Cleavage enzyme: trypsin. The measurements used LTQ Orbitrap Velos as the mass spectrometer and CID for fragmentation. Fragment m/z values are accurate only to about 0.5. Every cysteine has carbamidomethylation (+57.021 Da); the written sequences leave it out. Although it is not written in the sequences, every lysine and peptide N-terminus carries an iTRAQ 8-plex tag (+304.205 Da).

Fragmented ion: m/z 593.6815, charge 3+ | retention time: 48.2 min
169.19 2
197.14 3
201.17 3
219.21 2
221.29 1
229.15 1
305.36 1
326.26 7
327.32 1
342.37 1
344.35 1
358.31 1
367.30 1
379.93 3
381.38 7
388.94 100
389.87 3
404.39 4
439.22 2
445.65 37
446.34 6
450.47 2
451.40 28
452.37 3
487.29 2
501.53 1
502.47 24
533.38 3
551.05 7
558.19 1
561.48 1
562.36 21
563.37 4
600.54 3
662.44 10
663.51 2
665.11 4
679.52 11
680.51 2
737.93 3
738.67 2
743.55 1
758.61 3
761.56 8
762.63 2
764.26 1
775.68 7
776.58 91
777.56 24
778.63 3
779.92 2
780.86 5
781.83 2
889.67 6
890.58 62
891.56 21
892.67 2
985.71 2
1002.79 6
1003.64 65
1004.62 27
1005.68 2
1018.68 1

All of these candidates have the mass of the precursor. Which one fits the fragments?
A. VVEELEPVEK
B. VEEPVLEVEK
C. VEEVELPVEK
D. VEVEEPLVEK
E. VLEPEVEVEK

Option: C; peptide: VEEVELPVEK. Tally of matched b and y ions: 8 for A, 5 for B, 13 for C, 9 for D and 4 for E.

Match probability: 99%
What each peak is: 388.94 y4²⁺ | 776.58 y4 | 1003.64 b6 | 890.58 b5 | 445.65 y5²⁺ or b5²⁺ | 451.40 y1 | 1004.62 b6 isotope | 777.56 y4 isotope | 502.47 b6²⁺ | 562.36 y2-H2O | 891.56 b5 isotope | 679.52 y3 | 662.44 b3 | 761.56 b4 | 889.67 y5 | 404.39 b1 | 563.37 y2-H2O isotope | 665.11 b9²⁺ | 600.54 b8²⁺ | 452.37 y1 isotope | 533.38 b2 | 758.61 y4-H2O | 985.71 b6-H2O | 762.63 b4 isotope | 680.51 y3 isotope | 663.51 b3 isotope | 1018.68 y6